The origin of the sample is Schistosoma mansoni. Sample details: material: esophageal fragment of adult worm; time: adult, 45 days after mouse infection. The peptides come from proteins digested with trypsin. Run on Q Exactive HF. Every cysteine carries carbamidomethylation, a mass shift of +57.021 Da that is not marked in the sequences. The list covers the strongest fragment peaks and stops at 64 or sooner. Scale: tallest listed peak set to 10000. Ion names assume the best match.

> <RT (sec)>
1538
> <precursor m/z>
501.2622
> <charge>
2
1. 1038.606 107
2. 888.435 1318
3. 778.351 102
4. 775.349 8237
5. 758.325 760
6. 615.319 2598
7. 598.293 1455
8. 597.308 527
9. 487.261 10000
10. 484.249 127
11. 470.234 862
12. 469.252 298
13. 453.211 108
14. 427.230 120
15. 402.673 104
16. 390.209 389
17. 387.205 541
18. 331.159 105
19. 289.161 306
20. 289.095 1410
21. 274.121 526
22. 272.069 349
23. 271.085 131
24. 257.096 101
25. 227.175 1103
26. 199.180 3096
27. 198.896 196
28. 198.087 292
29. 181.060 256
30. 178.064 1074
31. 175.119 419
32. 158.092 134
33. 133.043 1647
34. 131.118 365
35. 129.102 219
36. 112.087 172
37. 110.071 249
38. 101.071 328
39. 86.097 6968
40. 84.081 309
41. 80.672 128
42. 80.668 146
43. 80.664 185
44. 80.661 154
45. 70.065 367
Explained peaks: y1 175.119, y3 289.161, y4 390.209, y5 487.261, y6 615.319, y7 775.349, y8 888.435, b2 227.175, b3 387.205, y1-NH3 158.092, y5-H2O 469.252, y5-NH3 470.234, y6-H2O 597.308, y6-NH3 598.293, y7-NH3 758.325, a2 199.180, int(LC) 274.121, int(CQ) 289.095, immonium P 70.065, immonium L/I 86.097, immonium Q 101.071, immonium R-NH3 112.087, immonium C(cam) 133.043
Top hit: ILCQPTGGR, almost certain, 99%
Modifications: only the fixed ones
Calculated mass: 1000.5124 Da
Mass error: -2.5 ppm
Intensity explained: 90%
Backbone bonds with an ion: 7 of 8
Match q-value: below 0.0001
Protein match: Putative 40s ribosomal protein S27 (G4VN01)
Location: 62-70
Organism: Schistosoma mansoni
Measured neutral mass: 1000.510 Da